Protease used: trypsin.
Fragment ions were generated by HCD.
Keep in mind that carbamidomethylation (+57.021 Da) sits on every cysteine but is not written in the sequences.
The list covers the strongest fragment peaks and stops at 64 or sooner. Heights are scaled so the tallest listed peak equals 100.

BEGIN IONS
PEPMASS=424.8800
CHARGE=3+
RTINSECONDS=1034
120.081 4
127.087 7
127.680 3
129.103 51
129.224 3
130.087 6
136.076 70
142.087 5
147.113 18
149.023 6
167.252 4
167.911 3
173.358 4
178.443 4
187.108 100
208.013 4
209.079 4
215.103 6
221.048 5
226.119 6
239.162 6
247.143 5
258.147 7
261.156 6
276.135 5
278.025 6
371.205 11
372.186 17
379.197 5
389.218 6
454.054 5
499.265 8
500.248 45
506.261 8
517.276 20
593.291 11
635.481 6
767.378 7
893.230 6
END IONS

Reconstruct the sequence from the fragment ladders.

The 3+ precursor ion, m/z 424.8800, has neutral mass 1271.618 Da.

y series, C-terminal residue first, counted from water plus a proton (19.018):
y1 147.113: +128.095 = K
y2 261.156: +114.043 = N
y3 389.218: +128.062 = Q
y4 517.276: +128.058 = Q
y6 767.378: +250.102 = a gap that may be S + Y (this step gives no order)
Going from the last y ion to the whole peptide (MH+): 505.25 = a stretch of undetermined residues

b series read N-terminus first; origin at a proton (1.007):
b2 215.103: +214.096 = a gap that may be D + V (this step gives no order)
b4 506.261: +291.158 = a gap that may be K + Y (this step gives no order)
b5 593.291: +87.030 = S

The complement of y 517.276 lies 163.07 from b 593.291: Y

These steps get as far as [214.096 Da][291.158 Da]SYQQNK, leaving the gaps open.

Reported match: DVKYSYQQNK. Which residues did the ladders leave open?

DV weighs 214.095, for the gap of 214.096.
KY weighs 291.158, for the gap of 291.158.
Total: 1271.615 Da calculated, 1271.618 Da from the precursor.

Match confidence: high, 99%
What each peak is: a2 at 187.108, immonium Y at 136.076, y1-H2O at 129.103, y4-NH3 at 500.248, y4 at 517.276, y1 at 147.113, y3-NH3 at 372.186, b5 at 593.291, y3-H2O at 371.205, y4-H2O at 499.265, b4 at 506.261, y6 at 767.378, y2 at 261.156, y1-NH3 at 130.087, b2 at 215.103, y3 at 389.218, int KYS at 379.197